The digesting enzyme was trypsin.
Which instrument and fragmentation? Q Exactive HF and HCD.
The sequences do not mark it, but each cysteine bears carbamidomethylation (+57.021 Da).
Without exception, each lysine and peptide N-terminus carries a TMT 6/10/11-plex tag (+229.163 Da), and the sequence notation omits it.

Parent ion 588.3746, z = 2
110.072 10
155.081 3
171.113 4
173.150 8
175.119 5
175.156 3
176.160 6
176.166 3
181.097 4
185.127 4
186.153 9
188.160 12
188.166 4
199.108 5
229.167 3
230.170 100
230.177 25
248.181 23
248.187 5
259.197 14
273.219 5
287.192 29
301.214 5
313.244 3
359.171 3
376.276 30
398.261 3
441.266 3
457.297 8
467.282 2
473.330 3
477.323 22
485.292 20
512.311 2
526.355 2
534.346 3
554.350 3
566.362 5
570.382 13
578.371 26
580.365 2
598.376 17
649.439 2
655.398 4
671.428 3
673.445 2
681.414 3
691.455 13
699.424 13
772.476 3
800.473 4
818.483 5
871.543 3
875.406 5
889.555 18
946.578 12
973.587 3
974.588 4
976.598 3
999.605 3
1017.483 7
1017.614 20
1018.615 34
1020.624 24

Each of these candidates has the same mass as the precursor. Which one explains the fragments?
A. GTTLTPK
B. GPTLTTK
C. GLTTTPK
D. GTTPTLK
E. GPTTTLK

The answer is GPTLTTK, option B. Series b and y, matched ions: 5 for A, 10 for B, 5 for C, 4 for D and 6 for E.

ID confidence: very strong
Fragment annotation:
230.170,cleaved tag
259.197,a1
287.192,b1
376.276,y1
457.297,a3
467.282,b3-H2O
477.323,y2
485.292,b3
570.382,a4
578.371,y3
580.365,b4-H2O
598.376,b4
671.428,a5
673.445,y4-H2O
681.414,b5-H2O
691.455,y4
699.424,b5
772.476,a6
800.473,b6
871.543,y6-H2O
889.555,y6